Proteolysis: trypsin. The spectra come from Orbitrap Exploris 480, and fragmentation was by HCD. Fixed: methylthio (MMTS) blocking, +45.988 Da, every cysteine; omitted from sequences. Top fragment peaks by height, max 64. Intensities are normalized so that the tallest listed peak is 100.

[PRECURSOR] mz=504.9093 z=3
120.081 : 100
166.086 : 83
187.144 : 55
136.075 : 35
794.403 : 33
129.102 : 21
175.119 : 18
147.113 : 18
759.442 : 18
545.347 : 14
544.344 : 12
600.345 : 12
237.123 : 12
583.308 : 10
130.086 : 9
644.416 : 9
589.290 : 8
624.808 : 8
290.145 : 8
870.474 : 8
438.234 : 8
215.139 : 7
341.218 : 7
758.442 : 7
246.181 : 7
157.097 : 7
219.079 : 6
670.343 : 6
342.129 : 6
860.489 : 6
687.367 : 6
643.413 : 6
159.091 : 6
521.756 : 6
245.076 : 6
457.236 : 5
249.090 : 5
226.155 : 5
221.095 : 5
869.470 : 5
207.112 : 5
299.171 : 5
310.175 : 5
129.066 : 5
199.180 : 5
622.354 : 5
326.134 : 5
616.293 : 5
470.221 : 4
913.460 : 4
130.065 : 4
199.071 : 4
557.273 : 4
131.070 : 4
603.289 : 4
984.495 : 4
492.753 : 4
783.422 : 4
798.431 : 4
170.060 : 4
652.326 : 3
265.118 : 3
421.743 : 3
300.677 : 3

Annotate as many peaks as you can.
120.081	imm. F
136.075	imm. Y
166.086	y1
226.155	b2
237.123	y2
342.129	int PED
457.236	b8²⁺
470.221	b4
521.756	b9²⁺
583.308	b5
603.289	b10²⁺
652.326	b6-H2O
670.343	b6
798.431	b7
913.460	b8

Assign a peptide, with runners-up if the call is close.
KPEDISKDEYAAF - secure

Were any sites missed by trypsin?
The count is 1, after K7.

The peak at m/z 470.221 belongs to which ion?
Peak at m/z 470.221, assigned b4: the first 4 residues (KPED), charge 1+.

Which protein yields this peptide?
Histidine kinase/HSP90-like ATPase domain-containing protein (AXG93_523s1080, A0A176VW23), residues 397 to 409 (shared; other genes: 1).